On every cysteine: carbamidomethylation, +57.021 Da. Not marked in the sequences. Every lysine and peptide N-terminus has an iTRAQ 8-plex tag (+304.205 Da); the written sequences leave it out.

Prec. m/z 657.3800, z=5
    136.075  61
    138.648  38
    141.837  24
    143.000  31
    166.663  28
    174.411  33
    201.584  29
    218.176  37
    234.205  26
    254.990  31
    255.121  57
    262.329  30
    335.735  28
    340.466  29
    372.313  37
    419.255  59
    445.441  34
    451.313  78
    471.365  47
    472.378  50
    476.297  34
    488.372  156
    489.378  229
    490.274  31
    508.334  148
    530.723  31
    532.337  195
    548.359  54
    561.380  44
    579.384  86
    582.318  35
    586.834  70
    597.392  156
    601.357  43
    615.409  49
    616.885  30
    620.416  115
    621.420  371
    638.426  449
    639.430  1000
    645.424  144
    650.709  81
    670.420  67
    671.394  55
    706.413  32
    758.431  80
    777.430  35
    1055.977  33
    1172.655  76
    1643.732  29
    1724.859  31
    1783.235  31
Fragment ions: 451.313 [y1 +K], 508.334 [y2 +G], 671.394 [y3 +Y], 758.431 [y4 +S], 1172.655 [y8], 586.834 [y8++], 419.255 [b1 +N], 532.337 [b2 +L], 645.424 [b3 +I], 582.318 [int PVTLGN], 136.075 [imm Y]
Rank 1: NLIPVTLGNIVGGAVAVM(ox)APFGLSYGK (prob. 0.90)
Modifications: oxidation on M18; Error: -1.1 ppm; Explained intensity: 21%; Backbone bonds with an ion: 8 of 26; From protein: Uncharacterized protein (PTTT1_LOCUS9680, A0A8J9SXW6); Protein positions: 55-81; Species: Phaeodactylum tricornutum; Residues the ladder does not order: P4-A19, P20-L23

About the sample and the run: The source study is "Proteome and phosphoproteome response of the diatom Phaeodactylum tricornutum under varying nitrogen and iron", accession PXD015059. The sample was taken from Phaeodactylum tricornutum. Sample details: material: cells. Enzyme: trypsin. Instrument: LTQ Orbitrap Velos.